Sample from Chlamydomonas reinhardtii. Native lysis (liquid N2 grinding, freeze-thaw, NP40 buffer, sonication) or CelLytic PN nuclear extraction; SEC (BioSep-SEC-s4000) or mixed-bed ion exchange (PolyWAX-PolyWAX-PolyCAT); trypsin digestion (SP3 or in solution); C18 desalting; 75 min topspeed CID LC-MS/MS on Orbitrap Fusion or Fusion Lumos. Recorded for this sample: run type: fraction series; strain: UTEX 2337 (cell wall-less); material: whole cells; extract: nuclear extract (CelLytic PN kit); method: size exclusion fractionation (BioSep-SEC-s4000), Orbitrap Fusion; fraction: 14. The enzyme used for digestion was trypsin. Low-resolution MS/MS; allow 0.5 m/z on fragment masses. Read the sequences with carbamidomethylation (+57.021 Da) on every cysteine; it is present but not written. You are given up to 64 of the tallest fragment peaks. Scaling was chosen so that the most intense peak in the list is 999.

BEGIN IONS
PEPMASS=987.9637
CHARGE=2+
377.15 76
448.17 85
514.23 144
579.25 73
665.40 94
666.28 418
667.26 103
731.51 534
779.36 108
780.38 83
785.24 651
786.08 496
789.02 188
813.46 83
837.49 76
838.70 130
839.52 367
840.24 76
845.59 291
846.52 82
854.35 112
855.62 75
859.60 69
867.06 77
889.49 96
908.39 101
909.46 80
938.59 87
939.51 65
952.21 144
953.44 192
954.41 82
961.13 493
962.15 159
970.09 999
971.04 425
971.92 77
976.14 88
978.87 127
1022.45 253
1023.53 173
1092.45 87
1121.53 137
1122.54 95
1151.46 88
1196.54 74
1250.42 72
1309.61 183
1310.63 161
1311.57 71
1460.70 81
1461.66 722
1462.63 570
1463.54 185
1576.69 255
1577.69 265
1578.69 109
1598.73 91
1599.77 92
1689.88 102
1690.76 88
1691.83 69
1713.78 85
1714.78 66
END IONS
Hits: {"VWLDPNEVNEISMAN(deam)SR": "secure"}
Theoretical neutral mass: 1973.9153 Da; Matched intensity: 53%; Bond coverage: 14 of 16; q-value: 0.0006; Protein: Ribosomal protein L19 (CHLRE_02g075700v5, A8IA18); Taxon: Chlamydomonas reinhardtii; Observed mass: 1973.913 Da; Residues the ladder does not order: P5-N6, S16-R17
Peak labels:
377.15  y(3)
448.17  y(4)
514.23  b(4)
579.25  y(5)
666.28  y(6)
667.26  y(6) isotope
731.51  y(13)²⁺
779.36  y(7)
789.02  y(14)²⁺
837.49  b(7)-NH3
845.59  y(15)²⁺
854.35  b(7)
908.39  y(8)
938.59  y(16)²⁺
953.44  b(8)
954.41  b(8) isotope
978.87  parent-H2O²⁺
1022.45  y(9)
1023.53  y(9) isotope
1121.53  y(10)
1122.54  y(10) isotope
1196.54  b(10)
1250.42  y(11)
1309.61  b(11)
1310.63  b(11) isotope
1461.66  y(13)
1462.63  y(13) isotope
1576.69  y(14)
1577.69  y(14) isotope
1598.73  b(14)
1599.77  b(14) isotope
1689.88  y(15)
1690.76  y(15) isotope
1713.78  b(15)
1714.78  b(15) isotope